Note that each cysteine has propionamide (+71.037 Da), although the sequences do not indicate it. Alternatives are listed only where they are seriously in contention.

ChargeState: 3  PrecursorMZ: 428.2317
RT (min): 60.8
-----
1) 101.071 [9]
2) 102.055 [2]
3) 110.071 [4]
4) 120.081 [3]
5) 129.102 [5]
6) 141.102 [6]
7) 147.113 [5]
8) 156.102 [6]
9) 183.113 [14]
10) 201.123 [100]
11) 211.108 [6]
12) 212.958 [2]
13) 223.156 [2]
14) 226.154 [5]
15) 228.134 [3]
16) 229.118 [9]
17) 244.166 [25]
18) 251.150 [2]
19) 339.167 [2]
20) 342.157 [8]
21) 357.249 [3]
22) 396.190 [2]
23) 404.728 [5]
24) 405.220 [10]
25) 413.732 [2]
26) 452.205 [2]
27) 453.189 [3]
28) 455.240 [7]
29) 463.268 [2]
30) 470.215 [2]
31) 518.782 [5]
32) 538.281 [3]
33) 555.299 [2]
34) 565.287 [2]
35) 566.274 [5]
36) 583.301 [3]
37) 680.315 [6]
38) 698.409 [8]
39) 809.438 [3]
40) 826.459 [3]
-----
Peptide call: DIEVQGFHIPK (0.99)
Modified residues: none
Elemental formula: C59H91N15O17
Precursor mass error: +1.2 ppm
Explained intensity: 79%
Backbone bonds with an ion: 7 of 10
Order taken from the database: D1-I2, G6-H8
Explained peaks: 101.071 Imm-Q, 102.055 Imm-E, 110.071 Imm-H, 120.081 Imm-F, 129.102 y1-H2O, 147.113 y1, 201.123 a2, 211.108 b2-H2O, 223.156 int(HI-CO), 226.154 y2-H2O, 228.134 int(VQ), 229.118 b2, 244.166 y2, 251.150 int(HI), 342.157 int(GFH), 357.249 y3, 405.220 y7-NH3²⁺, 413.732 y7²⁺, 455.240 int(GFHI), 463.268 y8²⁺, 470.215 int(QGFH), 518.782 y9-H2O²⁺, 698.409 y6, 809.438 y7-NH3, 826.459 y7

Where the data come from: Organism of origin: Bos taurus. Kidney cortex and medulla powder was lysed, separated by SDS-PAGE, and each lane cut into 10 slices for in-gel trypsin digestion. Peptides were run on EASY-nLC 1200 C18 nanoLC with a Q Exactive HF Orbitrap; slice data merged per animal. Sample details: strain: German Holstein; material: kidney cortex and medulla; medium: total mixed ration, 15% crude protein. Proteolysis was carried out with trypsin. Instrument: Q Exactive HF.